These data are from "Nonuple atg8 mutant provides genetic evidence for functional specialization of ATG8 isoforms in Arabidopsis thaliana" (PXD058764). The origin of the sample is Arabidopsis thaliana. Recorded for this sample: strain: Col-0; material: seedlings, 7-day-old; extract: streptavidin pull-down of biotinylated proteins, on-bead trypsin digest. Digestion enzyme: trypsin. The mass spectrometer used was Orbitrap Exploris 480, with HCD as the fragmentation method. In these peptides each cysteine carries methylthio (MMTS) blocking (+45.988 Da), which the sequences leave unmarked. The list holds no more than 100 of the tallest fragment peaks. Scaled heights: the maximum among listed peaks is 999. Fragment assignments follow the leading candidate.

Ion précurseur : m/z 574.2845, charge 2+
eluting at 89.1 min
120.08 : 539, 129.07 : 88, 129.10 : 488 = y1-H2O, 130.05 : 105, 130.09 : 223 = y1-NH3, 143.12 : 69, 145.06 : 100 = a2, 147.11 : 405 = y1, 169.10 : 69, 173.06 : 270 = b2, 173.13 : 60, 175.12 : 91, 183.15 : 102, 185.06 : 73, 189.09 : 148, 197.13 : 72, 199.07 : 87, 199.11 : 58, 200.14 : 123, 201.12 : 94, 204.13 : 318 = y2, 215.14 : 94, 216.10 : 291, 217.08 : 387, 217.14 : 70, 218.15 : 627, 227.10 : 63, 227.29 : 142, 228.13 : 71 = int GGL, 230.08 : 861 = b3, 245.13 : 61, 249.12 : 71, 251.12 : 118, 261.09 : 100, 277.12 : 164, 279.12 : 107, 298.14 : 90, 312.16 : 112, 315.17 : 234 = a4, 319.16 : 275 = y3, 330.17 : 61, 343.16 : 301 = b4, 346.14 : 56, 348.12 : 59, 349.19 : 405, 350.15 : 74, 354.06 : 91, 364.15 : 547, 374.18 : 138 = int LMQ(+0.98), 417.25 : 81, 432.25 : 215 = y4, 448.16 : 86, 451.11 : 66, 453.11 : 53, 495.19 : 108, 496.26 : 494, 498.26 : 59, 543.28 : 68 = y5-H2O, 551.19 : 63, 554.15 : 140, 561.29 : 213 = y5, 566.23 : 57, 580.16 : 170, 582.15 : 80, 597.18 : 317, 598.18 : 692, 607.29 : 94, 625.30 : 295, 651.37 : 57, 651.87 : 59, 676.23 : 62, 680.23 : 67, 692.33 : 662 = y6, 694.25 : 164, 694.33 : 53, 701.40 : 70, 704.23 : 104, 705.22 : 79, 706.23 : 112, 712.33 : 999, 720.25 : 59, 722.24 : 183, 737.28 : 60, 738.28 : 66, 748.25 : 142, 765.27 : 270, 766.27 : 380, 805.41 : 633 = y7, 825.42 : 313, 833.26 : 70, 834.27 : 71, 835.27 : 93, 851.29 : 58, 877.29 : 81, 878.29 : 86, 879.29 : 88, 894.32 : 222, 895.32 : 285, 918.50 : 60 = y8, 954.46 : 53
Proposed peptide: DGGLLMQ(+0.98)LDGK 99%
Elemental formula: C48H82N12O18S
Mass error: -4.0 ppm
Share of listed intensity explained: 30%
Cleavages seen: 9 of 10
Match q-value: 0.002
Observed mass: 1146.554 Da